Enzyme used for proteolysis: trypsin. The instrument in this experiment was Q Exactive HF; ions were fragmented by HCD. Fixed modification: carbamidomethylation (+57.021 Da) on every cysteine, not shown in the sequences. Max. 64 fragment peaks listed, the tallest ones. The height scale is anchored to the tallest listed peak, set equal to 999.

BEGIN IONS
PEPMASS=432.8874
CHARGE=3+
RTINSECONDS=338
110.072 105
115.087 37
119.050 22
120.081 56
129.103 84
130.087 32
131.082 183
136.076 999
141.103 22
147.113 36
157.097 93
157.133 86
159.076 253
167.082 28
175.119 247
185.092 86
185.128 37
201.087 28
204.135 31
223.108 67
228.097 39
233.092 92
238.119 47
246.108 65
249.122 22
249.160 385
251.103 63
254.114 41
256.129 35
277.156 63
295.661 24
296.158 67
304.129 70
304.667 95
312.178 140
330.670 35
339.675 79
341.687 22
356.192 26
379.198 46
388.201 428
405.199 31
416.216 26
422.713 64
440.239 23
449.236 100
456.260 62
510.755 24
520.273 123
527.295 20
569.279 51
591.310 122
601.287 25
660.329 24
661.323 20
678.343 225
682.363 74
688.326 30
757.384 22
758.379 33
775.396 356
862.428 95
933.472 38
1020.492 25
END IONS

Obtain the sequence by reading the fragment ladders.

Neutral mass 1295.640 Da (precursor m/z 432.8874, 3+).

y ions in order from the C-terminus, measured from water plus a proton (19.018):
y1 175.119: +156.101 = R
y2 312.178: +137.059 = H
y3 449.236: +137.058 = H
y4 520.273: +71.037 = A
y5 591.310: +71.037 = A
y6 678.343: +87.033 = S
y7 775.396: +97.053 = P
y8 862.428: +87.032 = S
y9 933.472: +71.044 = A
y10 1020.492: +87.020 = S
From the final y ion to the whole peptide (MH+): 276.16 = a mass that would fit L/I + Y

What the steps support is <gap 276.16>SASPSAAHHR; they leave the rest open.

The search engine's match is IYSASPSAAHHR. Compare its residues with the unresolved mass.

276.16 Da is IY, whose residues add up to 276.147.
Total: 1295.637 Da calculated, 1295.640 Da from the precursor.

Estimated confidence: 0.99
Fragment ions: 175.12: y1, 312.18: y2, 449.24: y3, 520.27: y4, 591.31: y5, 296.16: y5++, 678.34: y6, 339.68: y6++, 775.40: y7, 388.20: y7++, 862.43: y8, 933.47: y9, 1020.49: y10, 510.76: y10++, 277.16: b2, 660.33: y6-H2O, 330.67: y6-H2O++, 757.38: y7-H2O, 379.20: y7-H2O++, 422.71: y8-H2O++, 688.33: b7-H2O, 249.16: a2, 131.08: SA-CO internal, 157.10: SP-CO internal, 159.08: SA internal, 167.08: SP-H2O internal, 185.09: SP internal, 223.11: YS-CO internal, 228.10: SAS-H2O internal, 233.09: YS-H2O internal, 238.12: ASP-H2O internal, 246.11: SAS internal, 251.10: YS internal, 256.13: ASP internal, 601.29: PSAAHH internal, 110.07: imm. H, 136.08: imm. Y